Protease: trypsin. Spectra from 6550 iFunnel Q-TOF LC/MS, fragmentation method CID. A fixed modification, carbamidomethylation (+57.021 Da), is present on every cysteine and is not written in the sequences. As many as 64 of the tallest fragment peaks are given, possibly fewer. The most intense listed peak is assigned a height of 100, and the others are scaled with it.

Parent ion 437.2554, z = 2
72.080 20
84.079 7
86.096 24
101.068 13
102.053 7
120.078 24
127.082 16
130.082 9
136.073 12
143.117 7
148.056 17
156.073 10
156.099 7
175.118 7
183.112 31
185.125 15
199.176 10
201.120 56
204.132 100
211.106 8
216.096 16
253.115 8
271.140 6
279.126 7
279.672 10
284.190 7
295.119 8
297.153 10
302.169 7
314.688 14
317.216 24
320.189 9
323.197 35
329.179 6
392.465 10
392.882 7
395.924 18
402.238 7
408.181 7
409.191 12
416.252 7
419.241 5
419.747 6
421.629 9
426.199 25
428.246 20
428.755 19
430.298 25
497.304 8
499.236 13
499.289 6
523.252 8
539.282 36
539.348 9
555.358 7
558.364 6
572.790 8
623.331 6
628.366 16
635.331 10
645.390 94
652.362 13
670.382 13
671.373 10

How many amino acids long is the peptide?
The peptide is 8 residues long.

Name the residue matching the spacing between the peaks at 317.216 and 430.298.
The step is 113.082; leucine or isoleucine (L/I) has residue mass 113.084 and matches it.

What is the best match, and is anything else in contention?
{"EVSQLIGK": "99%"}

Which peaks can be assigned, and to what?
imm(V) at 72.080; imm(K-NH3) at 84.079; imm(L/I) at 86.096; a(1) at 102.053; a(2) at 201.120; y(2) at 204.132; b(2)-H2O at 211.106; SQ internal at 216.096; y(6)-NH3^2 at 314.688; y(3) at 317.216; y(6)^2 at 323.197; SQL internal at 329.179; b(4)-H2O at 426.199; parent-H2O^2 at 428.246; y(4) at 430.298; b(5)-H2O at 539.282; y(5) at 558.364; y(6)-NH3 at 628.366; y(6) at 645.390; b(6)-H2O at 652.362; b(6) at 670.382

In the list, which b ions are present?
b6.

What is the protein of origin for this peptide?
Cysteine synthase (L484_012393, W9QLN4, Morus notabilis), residues 59 to 66.